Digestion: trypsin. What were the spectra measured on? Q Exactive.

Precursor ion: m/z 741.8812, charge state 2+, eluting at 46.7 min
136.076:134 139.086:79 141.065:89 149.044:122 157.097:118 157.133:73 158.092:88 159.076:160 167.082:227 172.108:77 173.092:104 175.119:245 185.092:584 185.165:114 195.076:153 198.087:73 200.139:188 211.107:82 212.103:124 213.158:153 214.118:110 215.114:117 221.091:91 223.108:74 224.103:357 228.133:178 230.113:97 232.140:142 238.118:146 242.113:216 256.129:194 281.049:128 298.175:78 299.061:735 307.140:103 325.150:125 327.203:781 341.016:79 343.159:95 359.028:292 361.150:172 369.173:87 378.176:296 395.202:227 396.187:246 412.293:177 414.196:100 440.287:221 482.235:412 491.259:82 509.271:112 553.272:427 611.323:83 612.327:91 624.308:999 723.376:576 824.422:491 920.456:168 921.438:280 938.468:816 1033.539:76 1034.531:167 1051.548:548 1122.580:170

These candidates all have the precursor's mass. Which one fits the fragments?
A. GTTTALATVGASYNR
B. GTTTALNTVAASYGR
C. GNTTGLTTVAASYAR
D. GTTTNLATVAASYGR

B fits best.

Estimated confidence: confident, 99%
Annotated peaks: [(136.076, "Y immonium"), (141.065, "b2-H2O"), (158.092, "y1-NH3"), (159.076, "b2"), (173.092, "internal-TA"), (175.119, "y1"), (200.139, "internal-LN-CO"), (212.103, "internal-AAS-H2O"), (215.114, "y2-NH3"), (221.091, "internal-YG"), (228.133, "internal-LN"), (230.113, "internal-AAS"), (232.140, "y2"), (242.113, "b3-H2O"), (343.159, "b4-H2O"), (378.176, "y3-NH3"), (395.202, "y3"), (414.196, "b5-H2O"), (482.235, "y4"), (553.272, "y5"), (612.327, "y12++"), (624.308, "y6"), (723.376, "y7"), (824.422, "y8"), (920.456, "y9-H2O"), (921.438, "y9-NH3"), (938.468, "y9"), (1033.539, "y10-H2O"), (1034.531, "y10-NH3"), (1051.548, "y10"), (1122.580, "y11")]